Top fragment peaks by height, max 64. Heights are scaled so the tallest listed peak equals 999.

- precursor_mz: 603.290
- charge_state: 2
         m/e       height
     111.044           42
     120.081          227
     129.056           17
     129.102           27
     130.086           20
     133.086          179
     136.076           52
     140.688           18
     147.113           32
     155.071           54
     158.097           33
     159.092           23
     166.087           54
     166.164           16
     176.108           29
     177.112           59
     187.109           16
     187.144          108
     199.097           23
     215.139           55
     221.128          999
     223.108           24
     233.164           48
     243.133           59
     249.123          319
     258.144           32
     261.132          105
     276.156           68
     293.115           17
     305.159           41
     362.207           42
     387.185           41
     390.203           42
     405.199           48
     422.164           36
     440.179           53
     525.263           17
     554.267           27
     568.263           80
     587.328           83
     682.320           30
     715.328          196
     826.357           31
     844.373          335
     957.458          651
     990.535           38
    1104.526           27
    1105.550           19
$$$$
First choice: TFLEFYEEK [0.99]
Modifications: none
Elemental formula: C58H80N10O18
Calculated mass: 1204.5652 Da
Intensity explained: 75%
Bonds covered: 8 of 8
Protein: mRNA cap guanine-N(7) methyltransferase (RNMT, O43148)
Organism: Homo sapiens
Neutral mass: 1204.565 Da
Stretches of unproven order: none
Peak labels: 120.08 -> imm(F), 129.10 -> y1-H2O, 130.09 -> y1-NH3, 136.08 -> imm(Y), 147.11 -> y1, 215.14 -> int(LE-CO), 221.13 -> a2, 243.13 -> int(LE), 249.12 -> b2, 258.14 -> y2-H2O, 276.16 -> y2, 293.12 -> int(YE), 362.21 -> b3, 387.19 -> y3-H2O, 390.20 -> int(FLE), 405.20 -> y3, 440.18 -> int(EFY), 568.26 -> y4, 715.33 -> y5, 826.36 -> y6-H2O, 844.37 -> y6, 957.46 -> y7, 1104.53 -> y8

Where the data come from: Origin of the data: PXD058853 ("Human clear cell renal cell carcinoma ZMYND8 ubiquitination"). The sample under study is from Homo sapiens. Conditions of this sample: strain: HEK293T; material: cell lysate immunoprecipitate; genotype: overexpression of tagged ZMYND8, ubiquitin and SPOP. The proteins underwent trypsin digestion. Data acquired on LTQ Orbitrap Elite. Fragment peaks have been charge-reduced to 1+ wherever their charge could be determined.